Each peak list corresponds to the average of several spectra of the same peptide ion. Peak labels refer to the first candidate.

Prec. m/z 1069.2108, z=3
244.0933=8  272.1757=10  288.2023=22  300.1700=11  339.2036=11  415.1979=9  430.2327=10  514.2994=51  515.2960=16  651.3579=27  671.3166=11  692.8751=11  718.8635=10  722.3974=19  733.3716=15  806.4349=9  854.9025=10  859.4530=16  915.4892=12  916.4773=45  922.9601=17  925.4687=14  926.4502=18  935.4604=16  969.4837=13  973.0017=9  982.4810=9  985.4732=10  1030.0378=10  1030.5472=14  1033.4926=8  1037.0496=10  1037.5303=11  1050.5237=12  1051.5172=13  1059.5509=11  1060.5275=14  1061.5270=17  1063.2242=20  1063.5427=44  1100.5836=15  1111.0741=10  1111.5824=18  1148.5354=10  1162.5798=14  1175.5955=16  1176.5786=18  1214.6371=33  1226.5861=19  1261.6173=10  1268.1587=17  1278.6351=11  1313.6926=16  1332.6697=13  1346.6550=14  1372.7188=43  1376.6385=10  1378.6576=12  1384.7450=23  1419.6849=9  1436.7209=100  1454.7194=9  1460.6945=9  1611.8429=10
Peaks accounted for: y2 at 288.20, y4 at 514.30, y5 at 651.36, y6 at 722.40, y7 at 859.45, y7++ at 430.23, y8 at 916.48, y10 at 1100.58, y11 at 1214.64, y12 at 1313.69, y13 at 1384.75, y13++ at 692.88, y16++ at 806.43, y18++ at 915.49, y19++ at 973.00, y21++ at 1111.07, y22++ at 1175.60, y24++ at 1268.16, y27+++ at 969.48, b2 at 300.17, b3 at 415.20, b5 at 671.32, b8 at 985.47, b9 at 1148.54, b10 at 1261.62, b11 at 1376.64, b15++ at 854.90, b25++ at 1346.66, a2 at 272.18, precursor-NH3+++ at 1063.54, internal DQ at 244.09, y4 13C at 515.30, y21++ 13C at 1111.58
Peptide call: LWDQQGKEYIDFAGGIAVNALGHAHPELR
Confidence: very strong, 99%
Elemental formula: C145H217N41O42; Protein's organism: Escherichia coli; Order not shown by the fragments: L1-W2, G6-K7, F12-A13, A20-L21, P26-E27, L28-R29

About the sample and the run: The sample material stems from Escherichia coli. Fragmentation technique: HCD.